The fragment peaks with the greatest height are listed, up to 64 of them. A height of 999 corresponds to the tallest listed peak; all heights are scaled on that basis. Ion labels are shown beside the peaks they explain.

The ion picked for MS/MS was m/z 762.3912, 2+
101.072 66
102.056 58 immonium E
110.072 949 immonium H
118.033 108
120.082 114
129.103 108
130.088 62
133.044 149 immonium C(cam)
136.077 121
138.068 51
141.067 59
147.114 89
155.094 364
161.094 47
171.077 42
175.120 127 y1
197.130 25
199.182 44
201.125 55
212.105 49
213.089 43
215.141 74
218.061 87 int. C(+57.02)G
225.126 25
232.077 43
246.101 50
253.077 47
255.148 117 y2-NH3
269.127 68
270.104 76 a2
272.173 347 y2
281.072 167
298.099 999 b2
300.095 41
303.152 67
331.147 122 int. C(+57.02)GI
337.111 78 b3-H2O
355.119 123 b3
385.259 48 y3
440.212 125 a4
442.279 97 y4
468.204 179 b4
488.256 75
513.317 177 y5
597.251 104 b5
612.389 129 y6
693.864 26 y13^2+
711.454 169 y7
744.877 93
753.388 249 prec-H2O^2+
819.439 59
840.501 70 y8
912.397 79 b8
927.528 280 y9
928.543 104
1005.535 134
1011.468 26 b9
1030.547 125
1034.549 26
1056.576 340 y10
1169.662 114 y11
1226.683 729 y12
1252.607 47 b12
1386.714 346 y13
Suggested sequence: HC(+57.02)GIESEVVAGIPR (99%)
Modified residues: carbamidomethylation on C2
Formula: C64H106N20O21S
Calculated monoisotopic mass: 1522.7562 Da
Mass error: +7.6 ppm
Share of listed intensity explained: 71%
Cleavages seen: 13 of 13
Protein's organism: Homo sapiens
Precursor neutral mass: 1522.768 Da
Order not fixed by the main ion series: none

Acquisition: The sample was obtained from Homo sapiens. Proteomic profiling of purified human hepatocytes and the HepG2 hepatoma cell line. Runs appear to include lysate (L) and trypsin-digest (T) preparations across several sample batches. Tandem mass spectra were obtained by HCD.